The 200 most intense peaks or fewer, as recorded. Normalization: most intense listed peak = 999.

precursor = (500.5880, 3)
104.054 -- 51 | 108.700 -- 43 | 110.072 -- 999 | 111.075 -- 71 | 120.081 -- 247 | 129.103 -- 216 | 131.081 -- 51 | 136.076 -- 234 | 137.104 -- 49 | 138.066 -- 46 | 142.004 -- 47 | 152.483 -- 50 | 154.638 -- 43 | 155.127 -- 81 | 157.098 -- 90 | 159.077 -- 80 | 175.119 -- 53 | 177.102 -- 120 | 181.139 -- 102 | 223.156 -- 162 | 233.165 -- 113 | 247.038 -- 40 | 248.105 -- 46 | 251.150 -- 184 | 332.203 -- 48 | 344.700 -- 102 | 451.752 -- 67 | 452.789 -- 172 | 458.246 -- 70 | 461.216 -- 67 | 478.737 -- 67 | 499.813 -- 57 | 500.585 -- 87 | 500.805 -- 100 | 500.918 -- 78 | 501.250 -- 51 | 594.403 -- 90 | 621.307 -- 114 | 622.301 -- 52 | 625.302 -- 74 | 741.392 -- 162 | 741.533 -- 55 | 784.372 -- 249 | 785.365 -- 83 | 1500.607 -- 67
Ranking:
- HLVQTHYYNYR(+6), probability 99%
Elemental formula: C63[13C]6H96N20O18; Mass error: +0.6 ppm; Backbone bonds with an ion: 6 of 10; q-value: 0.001; Protein match: Ribonuclease P protein subunit p40 (RPP40, O75818); Residues: 31-41; Protein's organism: Homo sapiens; Observed mass: 1498.742 Da; Order taken from the database: H1-L2, V3-T5, N9-Y10
Ion assignments:
181.139: y1
458.246: y3
621.307: y4
784.372: y5
461.216: y6++
625.302: y9++
251.150: b2
332.203: b3-H2O
223.156: a2
500.585: precursor+++
110.072: immonium H
136.076: immonium Y
111.075: immonium H isotope
500.918: precursor+++ isotope
501.250: precursor+++ 2nd isotope

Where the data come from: The material is from Homo sapiens. Quantitative proteomic characterization of stomach (gastric) cancer cell lines using a SILAC-labelled reference proteome as an internal standard. Several gastric cancer cell lines (SNU-1, SNU-5, SNU-16, MKN-45, MKN-74) were analysed with replicates and peptide fractionation. Sample conditions: strain: SNU-1; material: cells; health: stomach cancer; fraction: fraction 7. Protease for the digest: trypsin. Run on Q Exactive, fragmented with HCD.